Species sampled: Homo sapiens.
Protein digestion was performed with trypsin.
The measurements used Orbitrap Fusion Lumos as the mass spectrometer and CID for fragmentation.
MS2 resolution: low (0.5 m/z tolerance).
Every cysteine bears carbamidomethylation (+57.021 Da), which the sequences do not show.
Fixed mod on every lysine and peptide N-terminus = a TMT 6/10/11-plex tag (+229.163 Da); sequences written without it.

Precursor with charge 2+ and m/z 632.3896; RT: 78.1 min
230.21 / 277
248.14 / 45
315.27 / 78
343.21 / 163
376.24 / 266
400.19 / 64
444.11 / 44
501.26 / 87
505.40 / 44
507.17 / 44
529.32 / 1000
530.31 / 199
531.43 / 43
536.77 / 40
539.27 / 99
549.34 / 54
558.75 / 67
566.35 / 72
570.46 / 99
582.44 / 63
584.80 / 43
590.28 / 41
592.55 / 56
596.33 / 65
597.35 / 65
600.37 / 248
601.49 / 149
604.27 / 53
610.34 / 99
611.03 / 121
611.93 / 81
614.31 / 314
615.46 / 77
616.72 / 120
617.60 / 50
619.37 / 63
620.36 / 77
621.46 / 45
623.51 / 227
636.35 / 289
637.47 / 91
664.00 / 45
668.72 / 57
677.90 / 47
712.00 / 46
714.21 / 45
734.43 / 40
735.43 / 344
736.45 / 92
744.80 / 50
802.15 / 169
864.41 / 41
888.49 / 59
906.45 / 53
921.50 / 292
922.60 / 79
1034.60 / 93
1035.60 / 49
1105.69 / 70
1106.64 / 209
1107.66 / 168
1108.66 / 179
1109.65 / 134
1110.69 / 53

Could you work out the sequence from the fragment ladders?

The neutral mass is 1262.765 Da for the 2+ precursor at m/z 632.3896.

y ions in order from the C-terminus, measured from water plus a proton (19.018):
y1 376.24: +357.22 = K(+229.16)
y2 539.27: +163.03 = Y
y3 636.35: +97.08 = P
y4 735.43: +99.08 = V
y5 864.41: +128.98 = E
y6 921.50: +57.09 = G
Last y ion to MH+: 342.27 = L/I with the terminal +229.16

b series read N-terminus first; origin at a proton (1.007):
b1 343.21: +342.20 = L/I with the terminal +229.16
b2 400.19: +56.98 = G
b3 529.32: +129.13 = E
b? 888.49: +359.17 = a stretch that the mass alone does not identify
Last b ion to MH+ minus water: 357.27 = K(+229.16)

This spectrum was matched to LGEVPYK, which has a computed mass of 1262.764 Da. Caveat: nothing in these steps tells L from I.

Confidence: 99%
What each peak is: a1 315.27 | b1 343.21 | y1 376.24 | b2 400.19 | a3 501.26 | b3 529.32 | b3 13C 530.31 | y2 539.27 | a4 600.37 | b4-H2O 610.34 | y3-NH3 619.37 | p-H2O²⁺ 623.51 | y3 636.35 | y3 13C 637.47 | y4 735.43 | y4 13C 736.45 | y5 864.41 | b6 888.49 | y6 921.50 | y6 13C 922.60